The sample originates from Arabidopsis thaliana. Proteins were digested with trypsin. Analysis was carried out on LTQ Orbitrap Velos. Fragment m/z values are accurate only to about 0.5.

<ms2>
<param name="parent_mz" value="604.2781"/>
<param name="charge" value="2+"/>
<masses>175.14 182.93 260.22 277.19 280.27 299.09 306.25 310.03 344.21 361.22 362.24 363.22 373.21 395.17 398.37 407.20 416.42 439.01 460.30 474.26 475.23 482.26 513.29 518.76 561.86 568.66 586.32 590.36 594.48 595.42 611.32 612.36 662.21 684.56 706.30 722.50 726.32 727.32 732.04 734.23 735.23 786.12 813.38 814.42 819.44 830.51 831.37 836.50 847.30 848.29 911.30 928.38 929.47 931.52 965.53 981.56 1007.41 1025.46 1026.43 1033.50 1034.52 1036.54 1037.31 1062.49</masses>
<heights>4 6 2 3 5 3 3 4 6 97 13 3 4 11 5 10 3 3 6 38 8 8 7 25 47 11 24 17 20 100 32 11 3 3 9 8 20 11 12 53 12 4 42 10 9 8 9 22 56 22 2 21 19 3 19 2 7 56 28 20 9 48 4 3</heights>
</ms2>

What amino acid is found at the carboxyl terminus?
That is arginine (R).

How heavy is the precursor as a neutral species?
Take the m/z, subtract 1.00728, multiply what remains by 2, and you get 1206.542 Da.

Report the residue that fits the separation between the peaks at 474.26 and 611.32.
Observed 137.06, residue mass 137.06, matched to histidine (H).

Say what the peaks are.
175.14 -> y1, 361.22 -> y2, 474.26 -> y3, 611.32 -> y4, 726.32 -> y5, 813.38 -> y6, 407.20 -> y6²⁺, 928.38 -> y7, 1025.46 -> y8, 513.29 -> y8²⁺, 561.86 -> y9²⁺, 182.93 -> b2, 395.17 -> b4, 482.26 -> b5, 734.23 -> b7, 847.30 -> b8, 1033.50 -> b9, 344.21 -> y2-NH3, 911.30 -> y7-NH3, 1007.41 -> y8-H2O, 706.30 -> a7, 595.42 -> p-H2O²⁺, 362.24 -> y2 iso1, 475.23 -> y3 iso1, 612.36 -> y4 iso1, 727.32 -> y5 iso1, 735.23 -> b7 iso1, 814.42 -> y6 iso1, 848.29 -> b8 iso1, 1026.43 -> y8 iso1, 1034.52 -> b9 iso1

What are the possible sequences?
(fo)-GPPDSDHIWR
Est. probability: 85%

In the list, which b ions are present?
b2, b4, b5, b7, b8 and b9.

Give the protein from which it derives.
Flowering time control protein FPA (FPA, Q8LPQ9), residues 433 to 442; the same sequence is also encoded elsewhere (other genes: 4).

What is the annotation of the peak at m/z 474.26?
What appears at m/z 474.26 is y3, namely the last 3 residues (IWR), charge 1+.